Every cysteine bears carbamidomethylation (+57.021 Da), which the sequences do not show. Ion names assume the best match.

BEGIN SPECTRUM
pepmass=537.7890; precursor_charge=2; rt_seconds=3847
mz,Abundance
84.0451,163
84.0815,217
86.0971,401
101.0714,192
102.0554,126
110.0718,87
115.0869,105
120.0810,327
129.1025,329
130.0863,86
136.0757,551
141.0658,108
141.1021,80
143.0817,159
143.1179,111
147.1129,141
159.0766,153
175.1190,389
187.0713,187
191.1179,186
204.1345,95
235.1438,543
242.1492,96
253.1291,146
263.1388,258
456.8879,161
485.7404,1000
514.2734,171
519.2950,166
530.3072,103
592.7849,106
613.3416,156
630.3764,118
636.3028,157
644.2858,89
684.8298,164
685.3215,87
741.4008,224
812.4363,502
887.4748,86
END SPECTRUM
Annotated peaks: 175.1190 is y1 +R | 514.2734 is y5 | 613.3416 is y6 +V | 741.4008 is y8 +GA | 812.4363 is y9 +A | 263.1388 is b2 +VY | 235.1438 is a2 | 84.0451 is immonium Q-NH3 | 101.0714 is immonium Q | 136.0757 is immonium Y
What it could be:
1. VYAGAVGQGPR - 0.99
Modifications: none
Chemical formula: C47H75N15O14
Precursor mass error: +1.5 ppm
Matched intensity: 37%
Bonds covered: 5 of 10
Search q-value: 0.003
Order not shown by the fragments: V1-Y2, G4-A5, G7-P10

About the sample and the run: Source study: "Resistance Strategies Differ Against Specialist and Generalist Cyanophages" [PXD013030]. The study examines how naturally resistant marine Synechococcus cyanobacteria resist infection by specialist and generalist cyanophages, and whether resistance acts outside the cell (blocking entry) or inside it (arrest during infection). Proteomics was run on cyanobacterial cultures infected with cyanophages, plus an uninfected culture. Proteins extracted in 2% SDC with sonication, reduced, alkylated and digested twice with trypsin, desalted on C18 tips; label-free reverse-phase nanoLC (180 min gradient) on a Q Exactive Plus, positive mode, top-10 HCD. Sample conditions: organism: Synechococcus; treatment: cyanophage infection. The peptides come from proteins digested with trypsin. Ions fragmented via HCD.